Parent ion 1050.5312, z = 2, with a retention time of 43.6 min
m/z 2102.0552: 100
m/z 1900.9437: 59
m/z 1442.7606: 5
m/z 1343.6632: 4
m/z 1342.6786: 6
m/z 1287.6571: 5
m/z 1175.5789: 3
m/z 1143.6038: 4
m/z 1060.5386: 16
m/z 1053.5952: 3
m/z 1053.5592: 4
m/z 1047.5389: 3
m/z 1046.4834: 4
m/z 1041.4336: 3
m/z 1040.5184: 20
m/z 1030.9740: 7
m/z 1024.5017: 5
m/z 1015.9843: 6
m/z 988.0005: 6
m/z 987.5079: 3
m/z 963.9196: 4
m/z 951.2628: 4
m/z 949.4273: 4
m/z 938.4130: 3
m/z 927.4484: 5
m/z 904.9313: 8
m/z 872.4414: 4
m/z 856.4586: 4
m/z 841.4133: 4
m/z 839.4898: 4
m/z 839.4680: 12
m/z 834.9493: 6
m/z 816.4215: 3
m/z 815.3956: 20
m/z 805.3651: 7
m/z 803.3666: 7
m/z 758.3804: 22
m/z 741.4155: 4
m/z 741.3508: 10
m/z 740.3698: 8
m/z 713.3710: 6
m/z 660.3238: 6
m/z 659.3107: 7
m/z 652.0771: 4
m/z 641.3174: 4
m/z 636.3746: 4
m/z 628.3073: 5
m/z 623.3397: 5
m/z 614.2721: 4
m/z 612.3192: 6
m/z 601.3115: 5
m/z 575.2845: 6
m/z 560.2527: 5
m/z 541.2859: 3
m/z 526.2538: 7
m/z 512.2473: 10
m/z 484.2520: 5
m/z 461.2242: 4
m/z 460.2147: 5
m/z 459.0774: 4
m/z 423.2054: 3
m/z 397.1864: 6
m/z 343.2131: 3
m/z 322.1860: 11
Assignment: AGAPGSAFVGPQPQADDLVFR [90%]
PTMs: none
Monoisotopic mass: 2099.0436 Da
Explained intensity: 35%
Bonds covered: 7 of 20
Taxon: Caulobacter vibrioides
Measured neutral mass: 2099.048 Da
Residues whose order the peaks leave open: A1-A3, P4-A7, P11-Q12, P13-V19, F20-R21
What each peak is: 322.1860 (y2), 460.2147 (int. PGSAF), 484.2520 (a7), 512.2473 (b7), 659.3107 (b8), 740.3698 (b9-H2O), 758.3804 (b9), 815.3956 (b10), 1040.5184 (b12), 1060.5386 (y9), 1342.6786 (y12), 1900.9437 (y18)

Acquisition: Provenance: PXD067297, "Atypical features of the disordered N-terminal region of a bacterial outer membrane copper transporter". Species of origin: Caulobacter vibrioides NA1000. Sample details: strain: NA1000; medium: PYE. The enzyme used for digestion was trypsin. MS instrument: timsTOF Pro.